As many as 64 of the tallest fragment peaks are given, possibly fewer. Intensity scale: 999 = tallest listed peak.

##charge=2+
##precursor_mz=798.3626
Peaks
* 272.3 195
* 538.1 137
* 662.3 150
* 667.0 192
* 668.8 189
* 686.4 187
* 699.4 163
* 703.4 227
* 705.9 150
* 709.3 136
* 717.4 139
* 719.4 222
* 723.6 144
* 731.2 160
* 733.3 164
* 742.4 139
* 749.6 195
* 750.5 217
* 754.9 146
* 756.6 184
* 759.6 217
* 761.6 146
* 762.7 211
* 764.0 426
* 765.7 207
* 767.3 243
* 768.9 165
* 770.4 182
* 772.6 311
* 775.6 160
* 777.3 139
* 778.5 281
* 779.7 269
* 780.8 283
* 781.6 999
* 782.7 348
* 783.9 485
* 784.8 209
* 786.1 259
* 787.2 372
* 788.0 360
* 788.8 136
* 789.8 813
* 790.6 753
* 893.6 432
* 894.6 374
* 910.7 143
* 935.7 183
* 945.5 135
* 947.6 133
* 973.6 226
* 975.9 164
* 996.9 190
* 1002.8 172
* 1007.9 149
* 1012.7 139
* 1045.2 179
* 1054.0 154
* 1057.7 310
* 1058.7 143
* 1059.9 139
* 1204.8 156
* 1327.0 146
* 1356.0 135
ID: YTQFYGSYGDAAPR
How sure: 0.60
Also possible: none
Fragment annotation:
mz,ion
272.3,y2+
686.4,b5-NH3+
703.4,b5+
742.4,b6-H2O+
789.8,prec-H2O++
893.6,y9+

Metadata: Sample organism: Selaginella moellendorffii. Sample details: run type: fraction series; material: green tissue; extract: native protein extract, size exclusion chromatography; fraction: SEC fraction 06. The enzyme used for digestion was trypsin. The experiment used Orbitrap Fusion Lumos as its mass spectrometer. Fragment m/z values are accurate only to about 0.5.